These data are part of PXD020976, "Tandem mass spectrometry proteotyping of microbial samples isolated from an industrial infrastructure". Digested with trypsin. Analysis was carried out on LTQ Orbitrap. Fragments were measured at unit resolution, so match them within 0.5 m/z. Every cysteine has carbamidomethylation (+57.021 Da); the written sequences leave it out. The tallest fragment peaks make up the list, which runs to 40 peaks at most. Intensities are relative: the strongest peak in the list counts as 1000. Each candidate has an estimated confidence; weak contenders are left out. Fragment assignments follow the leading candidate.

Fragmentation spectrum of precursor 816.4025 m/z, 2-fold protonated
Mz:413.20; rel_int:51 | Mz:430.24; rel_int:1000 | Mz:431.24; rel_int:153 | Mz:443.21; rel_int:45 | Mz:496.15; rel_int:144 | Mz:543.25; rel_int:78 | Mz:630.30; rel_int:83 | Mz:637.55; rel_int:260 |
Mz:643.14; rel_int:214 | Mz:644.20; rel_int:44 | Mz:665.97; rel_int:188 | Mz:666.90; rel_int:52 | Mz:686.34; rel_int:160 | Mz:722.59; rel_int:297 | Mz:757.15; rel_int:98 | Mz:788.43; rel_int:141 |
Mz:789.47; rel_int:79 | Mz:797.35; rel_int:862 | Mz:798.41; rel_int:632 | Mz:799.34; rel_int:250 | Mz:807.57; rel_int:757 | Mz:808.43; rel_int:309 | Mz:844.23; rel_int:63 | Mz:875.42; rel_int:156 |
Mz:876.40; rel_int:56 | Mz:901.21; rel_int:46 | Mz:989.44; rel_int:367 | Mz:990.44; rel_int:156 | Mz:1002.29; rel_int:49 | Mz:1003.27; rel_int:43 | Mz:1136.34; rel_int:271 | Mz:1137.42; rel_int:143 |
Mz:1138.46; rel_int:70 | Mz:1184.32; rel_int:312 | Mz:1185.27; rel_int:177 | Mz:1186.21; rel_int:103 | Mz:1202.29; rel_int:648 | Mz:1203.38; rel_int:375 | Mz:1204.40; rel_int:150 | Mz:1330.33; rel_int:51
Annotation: y4 = 430.24; y5 = 543.25; y6 = 630.30; y8 = 788.43; y9 = 875.42; y10 = 989.44; y11 = 1136.34; y12++ = 637.55; y13++ = 665.97; y14++ = 722.59; b5 = 496.15; b6 = 643.14; b7 = 757.15; b8 = 844.23; b9 = 901.21; b10 = 1002.29; b12 = 1202.29; y4-NH3 = 413.20; precursor-H2O++ = 807.57; y4 M+1 = 431.24; b6 M+1 = 644.20; y8 M+1 = 789.47; y9 M+1 = 876.40; y10 M+1 = 990.44; y11 M+1 = 1137.42; b12 M+1 = 1203.38
Peptide call: GMLGHFNSGTSIPASR (99%)
Chemical formula: C69H110N22O22S
Precursor error: +1.1 ppm
Bonds covered: 11 of 15
Order not shown by the fragments: G1-M2, P13-R16